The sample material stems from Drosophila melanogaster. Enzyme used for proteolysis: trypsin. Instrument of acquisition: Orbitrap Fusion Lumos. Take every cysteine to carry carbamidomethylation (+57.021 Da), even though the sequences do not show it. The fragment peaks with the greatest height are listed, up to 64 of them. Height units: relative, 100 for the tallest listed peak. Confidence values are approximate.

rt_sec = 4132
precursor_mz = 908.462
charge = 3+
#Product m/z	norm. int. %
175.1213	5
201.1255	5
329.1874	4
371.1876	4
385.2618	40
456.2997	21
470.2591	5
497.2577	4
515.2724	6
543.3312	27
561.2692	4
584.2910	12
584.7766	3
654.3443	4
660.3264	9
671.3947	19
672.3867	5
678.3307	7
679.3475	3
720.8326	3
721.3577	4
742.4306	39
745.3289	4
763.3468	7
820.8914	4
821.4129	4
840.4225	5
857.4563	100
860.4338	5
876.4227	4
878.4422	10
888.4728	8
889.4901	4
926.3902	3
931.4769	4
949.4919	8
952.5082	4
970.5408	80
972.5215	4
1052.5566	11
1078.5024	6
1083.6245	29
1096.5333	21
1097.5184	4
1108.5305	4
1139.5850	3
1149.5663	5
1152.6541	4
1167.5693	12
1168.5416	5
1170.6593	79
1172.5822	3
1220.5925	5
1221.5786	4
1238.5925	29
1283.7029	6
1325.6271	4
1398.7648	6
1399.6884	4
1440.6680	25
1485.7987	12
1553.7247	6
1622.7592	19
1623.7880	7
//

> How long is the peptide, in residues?
It contains 26 residues.

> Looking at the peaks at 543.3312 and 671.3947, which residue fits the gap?
Gap: 128.0635 | Match: glutamine (Q) | Residue mass: 128.0586

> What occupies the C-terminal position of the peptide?
Arginine, i.e. R.

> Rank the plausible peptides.
VAGTWYSLAM[Oxidation]AASDISLLDAQSAPLR
P(correct): 0.99
Runners-up: none found

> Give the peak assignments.
175.12 y1+ | 201.13 int(SL) | 329.19 b4+ | 385.26 y3+ | 456.30 y4+ | 497.26 b5-H2O+ | 515.27 b5+ | 543.33 y5+ | 660.33 b6-H2O+ | 671.39 y6+ | 678.33 b6+ | 742.43 y7+ | 840.42 y8-NH3+ | 857.46 y8+ | 860.43 b8-H2O+ | 878.44 b8+ | 931.48 b9-H2O+ | 949.49 b9+ | 952.51 y9-H2O+ | 970.54 y9+ | 1078.50 b10-H2O+ | 1083.62 y10+ | 1096.53 b10+ | 1149.57 b11-H2O+ | 1152.65 y11-H2O+ | 1167.57 b11+ | 1170.66 y11+ | 1220.59 b12-H2O+ | 1238.59 b12+ | 1325.63 b13+ | 1398.76 y13+ | 1440.67 b14+ | 1485.80 y14+ | 1553.72 b15+ | 1622.76 b16-H2O+

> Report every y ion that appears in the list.
y1, y3, y4, y5, y6, y7, y8, y9, y10, y11, y13 and y14.

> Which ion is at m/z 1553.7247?
Peak at m/z 1553.7247, assigned b15+: the first 15 residues (VAGTWYSLAMAASDI), charge 1+.

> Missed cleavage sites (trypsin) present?
Count: 0.

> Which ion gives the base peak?
Peak m/z 857.4563 -> y8+: the last 8 residues (DAQSAPLR), charge 1+.